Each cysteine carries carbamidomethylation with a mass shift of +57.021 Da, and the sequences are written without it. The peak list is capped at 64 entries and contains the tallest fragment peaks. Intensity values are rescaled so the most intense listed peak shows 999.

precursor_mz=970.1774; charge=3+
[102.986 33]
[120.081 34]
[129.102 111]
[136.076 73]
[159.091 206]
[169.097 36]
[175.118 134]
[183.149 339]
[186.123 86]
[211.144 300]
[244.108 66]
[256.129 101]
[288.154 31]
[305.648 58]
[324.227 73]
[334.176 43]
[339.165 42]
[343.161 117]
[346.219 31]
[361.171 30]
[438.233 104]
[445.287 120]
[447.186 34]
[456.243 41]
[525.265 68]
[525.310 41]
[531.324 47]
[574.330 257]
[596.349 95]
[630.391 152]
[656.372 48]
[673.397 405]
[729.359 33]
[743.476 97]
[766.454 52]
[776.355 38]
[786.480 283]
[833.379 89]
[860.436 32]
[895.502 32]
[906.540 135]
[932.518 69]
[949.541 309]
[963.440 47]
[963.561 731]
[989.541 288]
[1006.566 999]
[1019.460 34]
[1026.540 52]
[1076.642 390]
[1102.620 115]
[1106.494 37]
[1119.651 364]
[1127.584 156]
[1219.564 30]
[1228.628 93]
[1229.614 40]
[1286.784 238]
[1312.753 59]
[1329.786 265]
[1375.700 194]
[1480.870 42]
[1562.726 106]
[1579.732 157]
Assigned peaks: y1 +R 175.118, y2 +K[Carbamyl] 346.219, y3 +V 445.287, y4 +E 574.330, y5 +V 673.397, y6 +L 786.480, y7 +Y 949.541, y8 +G 1006.566, y9 +I 1119.651, y11 +PI 1329.786, b4 361.171, b16 1579.732, y5-17 656.372, y7-17 932.518, y8-17 989.541, y9-17 1102.620, y11-17 1312.753, b3-18 256.129, b4-18 343.161, b5-18 456.243, b7-18 729.359, internal-PA 169.097, internal-PI-28 183.149, internal-GK 186.123, internal-PI 211.144, internal-WG 244.108, internal-SLS 288.154, internal-PII 324.227, internal-IGY 334.176, internal-PAYD 447.186, immonium Y 136.076, immonium W 159.091
Suggested sequence: SSVSLSWGKPAYDGGSPIIGYLVEVK[Carbamyl]R [0.40]
Neutral mass: 2907.510 Da

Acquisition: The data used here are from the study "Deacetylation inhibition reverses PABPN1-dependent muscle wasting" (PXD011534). The origin of the sample is Mus musculus. Muscle protein reduced (DTT), alkylated (IAA), trypsin-digested; acetyl-lysine peptides enriched with PTMScan immunoaffinity beads, C18 cleanup; one-hour gradient on Q Exactive HF, technical duplicates. Conditions of this sample: genotype: PABPN1 knockdown (shRNA); extract: acetyl-lysine peptide enrichment. The enzyme used for digestion was trypsin.